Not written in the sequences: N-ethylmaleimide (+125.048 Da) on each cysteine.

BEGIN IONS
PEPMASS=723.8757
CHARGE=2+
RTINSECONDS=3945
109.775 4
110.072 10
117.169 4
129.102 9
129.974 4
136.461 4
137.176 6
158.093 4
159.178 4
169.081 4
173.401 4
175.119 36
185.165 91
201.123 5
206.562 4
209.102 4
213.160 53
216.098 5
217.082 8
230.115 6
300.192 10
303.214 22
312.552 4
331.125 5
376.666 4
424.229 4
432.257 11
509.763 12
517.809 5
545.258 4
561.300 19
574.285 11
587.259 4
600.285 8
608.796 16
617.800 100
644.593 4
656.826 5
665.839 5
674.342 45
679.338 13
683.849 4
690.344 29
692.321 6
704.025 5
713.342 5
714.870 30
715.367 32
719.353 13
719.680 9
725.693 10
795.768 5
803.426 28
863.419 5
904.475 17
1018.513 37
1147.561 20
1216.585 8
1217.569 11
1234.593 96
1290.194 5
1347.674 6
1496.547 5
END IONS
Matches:
1. VLSENTLEEEKR, almost certain, 99%
Elemental formula: C60H103N17O24
Calculated monoisotopic mass: 1445.7362 Da
Error: +0.5 ppm
Intensity explained: 79%
Backbone bonds with an ion: 11 of 11
Precursor neutral mass: 1445.737 Da
Peak labels: y1 +R = 175.119; y2 +K = 303.214; y3 +E = 432.257; y4 +E = 561.300; y5 +E = 690.344; y6 +L = 803.426; y7 +T = 904.475; y8 +N = 1018.513; y8^2 = 509.763; y9 +E = 1147.561; y9^2 = 574.285; y10 +S = 1234.593; y10^2 = 617.800; y11 +L = 1347.674; y11^2 = 674.342; b2 +VL = 213.160; b3 +S = 300.192; y1-17 = 158.093; y10-18 = 1216.585; y10-17 = 1217.569; y10-18^2 = 608.796; a2 = 185.165; parent-18^2 = 714.870; parent-17^2 = 715.367; internal LS = 201.123; internal NT = 216.098; internal SE = 217.082; internal SEN = 331.125

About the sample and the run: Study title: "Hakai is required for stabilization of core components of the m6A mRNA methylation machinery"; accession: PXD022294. This one is from Drosophila melanogaster. Conditions of this sample: strain: S2R+; material: cells; genotype: control knockdown (lacZ dsRNA). The digesting enzyme was trypsin. Acquired on Q Exactive Plus with HCD.